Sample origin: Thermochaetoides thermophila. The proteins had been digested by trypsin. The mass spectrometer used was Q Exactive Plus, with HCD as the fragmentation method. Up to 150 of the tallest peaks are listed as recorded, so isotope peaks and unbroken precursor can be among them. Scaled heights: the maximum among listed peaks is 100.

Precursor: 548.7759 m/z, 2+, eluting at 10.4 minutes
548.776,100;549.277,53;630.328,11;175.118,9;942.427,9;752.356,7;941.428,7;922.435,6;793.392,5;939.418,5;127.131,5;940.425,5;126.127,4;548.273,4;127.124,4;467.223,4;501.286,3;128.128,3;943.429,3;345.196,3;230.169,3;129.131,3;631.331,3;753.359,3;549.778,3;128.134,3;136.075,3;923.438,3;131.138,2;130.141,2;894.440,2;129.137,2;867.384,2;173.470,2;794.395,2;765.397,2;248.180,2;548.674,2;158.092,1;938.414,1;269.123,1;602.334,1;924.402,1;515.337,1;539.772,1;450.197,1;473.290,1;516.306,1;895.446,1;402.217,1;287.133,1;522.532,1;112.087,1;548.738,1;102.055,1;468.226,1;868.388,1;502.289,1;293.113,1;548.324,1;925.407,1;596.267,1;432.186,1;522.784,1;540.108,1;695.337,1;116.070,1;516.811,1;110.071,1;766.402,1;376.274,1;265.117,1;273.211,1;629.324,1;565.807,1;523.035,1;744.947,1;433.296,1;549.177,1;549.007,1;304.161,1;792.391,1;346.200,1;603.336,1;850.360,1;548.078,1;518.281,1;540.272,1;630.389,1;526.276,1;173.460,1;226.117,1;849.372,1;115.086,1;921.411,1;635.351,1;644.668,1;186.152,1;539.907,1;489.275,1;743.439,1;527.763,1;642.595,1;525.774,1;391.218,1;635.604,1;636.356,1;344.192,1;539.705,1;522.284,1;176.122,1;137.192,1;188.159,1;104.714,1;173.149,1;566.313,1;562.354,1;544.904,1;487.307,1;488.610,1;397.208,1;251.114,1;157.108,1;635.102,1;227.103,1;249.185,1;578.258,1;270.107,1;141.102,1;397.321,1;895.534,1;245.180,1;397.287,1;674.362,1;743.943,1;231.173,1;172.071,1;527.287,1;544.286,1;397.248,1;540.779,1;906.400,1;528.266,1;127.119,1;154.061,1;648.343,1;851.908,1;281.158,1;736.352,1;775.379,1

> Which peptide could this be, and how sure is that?
  (+229.16)-DGVEYER: 99%

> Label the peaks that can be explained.
102.055  imm. E
112.087  imm. R-17
126.127  reporter
127.119  reporter
127.124  reporter
127.131  reporter
128.128  reporter
128.134  reporter
129.131  reporter
129.137  reporter
130.141  reporter
131.138  reporter
136.075  imm. Y
157.108  y1-18
158.092  y1-17
175.118  y1
176.122  y1 M+1
230.169  tag ion
231.173  tag ion M+1
265.117  int(EY-28)
287.133  y2-17
293.113  int(EY)
304.161  y2
345.196  b1
346.200  b1 M+1
402.217  b2
450.197  y3-17
467.223  y3
468.226  y3 M+1
473.290  a3
501.286  b3
502.289  b3 M+1
539.772  parent-18^2+
540.272  parent-18^2+ M+1
548.776  parent^2+
549.277  parent^2+ M+1
549.778  parent^2+ M+2
578.258  y4-18
596.267  y4
602.334  a4
603.336  a4 M+1
630.328  b4
631.331  b4 M+1
695.337  y5
752.356  y6
753.359  y6 M+1
765.397  a5
766.402  a5 M+1
775.379  b5-18
793.392  b5
794.395  b5 M+1
894.440  a6
895.446  a6 M+1
922.435  b6
923.438  b6 M+1

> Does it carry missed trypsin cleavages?
None were missed.

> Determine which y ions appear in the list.
y1, y2, y3, y4, y5 and y6.

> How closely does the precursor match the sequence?
Referenced to the computed m/z of 548.7772, the error is -2.5 ppm.

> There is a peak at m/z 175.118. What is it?
Identity of m/z 175.118: y1 - the last residue (R), charge 1+.